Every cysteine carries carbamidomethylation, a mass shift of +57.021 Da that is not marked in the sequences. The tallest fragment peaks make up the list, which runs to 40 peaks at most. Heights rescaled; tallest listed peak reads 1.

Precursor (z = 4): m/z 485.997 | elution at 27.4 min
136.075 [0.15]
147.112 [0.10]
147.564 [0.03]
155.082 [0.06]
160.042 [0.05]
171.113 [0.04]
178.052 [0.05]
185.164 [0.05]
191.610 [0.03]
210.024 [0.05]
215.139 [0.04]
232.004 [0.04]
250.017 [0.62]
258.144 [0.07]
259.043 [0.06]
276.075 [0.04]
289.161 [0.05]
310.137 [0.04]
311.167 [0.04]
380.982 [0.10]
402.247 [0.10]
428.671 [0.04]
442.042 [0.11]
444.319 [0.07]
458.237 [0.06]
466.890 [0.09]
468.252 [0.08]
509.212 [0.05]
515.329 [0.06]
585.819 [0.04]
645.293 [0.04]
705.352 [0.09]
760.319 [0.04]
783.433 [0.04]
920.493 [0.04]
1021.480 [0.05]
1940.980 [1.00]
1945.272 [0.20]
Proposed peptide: HGGQEVYHIHMHLLGGR, almost certain
Molecular formula: C85H129N29O22S
Share of listed intensity explained: 16%
Backbone bonds with an ion: 8 of 16
Observed mass: 1939.959 Da
Order not fixed by the main ion series: H1-E5, V6-Y7, H8-I9, G15-R17
What each peak is:
* 136.08 = Y immonium
* 402.25 = y4
* 515.33 = y5
* 509.21 = b5
* 289.16 = y3
* 1021.48 = b9
* 920.49 = y8
* 783.43 = y7
* 585.82 = y10^2
* 645.29 = b11^2

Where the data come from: Peptides were produced with trypsin as the protease. These spectra were measured on Q Exactive Plus.